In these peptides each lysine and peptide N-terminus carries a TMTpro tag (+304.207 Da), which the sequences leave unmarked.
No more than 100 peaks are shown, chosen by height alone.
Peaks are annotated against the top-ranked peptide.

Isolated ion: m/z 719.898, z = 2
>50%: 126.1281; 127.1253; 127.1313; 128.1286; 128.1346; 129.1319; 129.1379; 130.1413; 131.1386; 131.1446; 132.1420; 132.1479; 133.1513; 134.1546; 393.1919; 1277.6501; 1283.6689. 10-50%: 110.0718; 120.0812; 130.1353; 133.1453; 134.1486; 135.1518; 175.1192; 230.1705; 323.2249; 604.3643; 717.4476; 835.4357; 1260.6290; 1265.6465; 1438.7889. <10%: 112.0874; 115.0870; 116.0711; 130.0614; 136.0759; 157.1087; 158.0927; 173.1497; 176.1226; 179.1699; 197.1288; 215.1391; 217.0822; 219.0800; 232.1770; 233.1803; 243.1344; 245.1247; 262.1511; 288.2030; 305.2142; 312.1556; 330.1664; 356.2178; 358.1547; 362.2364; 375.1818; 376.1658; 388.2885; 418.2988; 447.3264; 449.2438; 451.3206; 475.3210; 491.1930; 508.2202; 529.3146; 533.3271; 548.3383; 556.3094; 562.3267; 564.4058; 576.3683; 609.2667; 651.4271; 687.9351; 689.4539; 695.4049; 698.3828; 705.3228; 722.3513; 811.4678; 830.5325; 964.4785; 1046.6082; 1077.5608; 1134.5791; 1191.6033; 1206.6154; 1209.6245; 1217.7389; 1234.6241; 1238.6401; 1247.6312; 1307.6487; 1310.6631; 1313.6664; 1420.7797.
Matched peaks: 175.1192 y1 +R | 262.1511 y2 +S | 393.1919 y3 +M | 508.2202 y4 +D | 609.2667 y5 +T | 722.3513 y6 +L | 835.4357 y7 +I | 964.4785 y8 +E | 1077.5608 y9 +I | 362.2364 b1 +G | 475.3210 b2 +I | 604.3643 b3 +E | 717.4476 b4 +I | 830.5325 b5 +L | 1046.6082 b7 +TD | 157.1087 y1-H2O | 158.0927 y1-NH3 | 245.1247 y2-NH3 | 375.1818 y3-H2O | 376.1658 y3-NH3 | 491.1930 y4-NH3 | 705.3228 y6-NH3 | 447.3264 a2 | 576.3683 a3 | 689.4539 a4 | 1438.7889 precursor | 312.1556 int LTD-H2O | 330.1664 int LTD | 356.2178 int IEI | 112.0874 immonium R-NH3 | 305.2142 whole tag | 126.1281 reporter | 127.1253 reporter | 127.1313 reporter | 128.1286 reporter | 128.1346 reporter | 129.1319 reporter | 129.1379 reporter | 130.1353 reporter | 130.1413 reporter | 131.1386 reporter | 131.1446 reporter | 132.1420 reporter | 132.1479 reporter | 133.1453 reporter | 133.1513 reporter | 134.1486 reporter | 134.1546 reporter | 135.1518 reporter | 176.1226 y1 isotope
Leading candidate: GIEILTDMSR, 0.99
PTMs: only the fixed ones; Molecular formula: C55[13C]7H108N14[15N]2O20S; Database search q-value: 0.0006; Protein match: T-complex protein 1 subunit delta (CCT4, P50991); Location: 144-153; Neutral mass: 1437.781 Da

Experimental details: Taxon: Homo sapiens. The digestion used trypsin. Instrument = Q Exactive HF-X. Processing: isotope clusters collapsed and converted to charge 1; other peaks left as measured.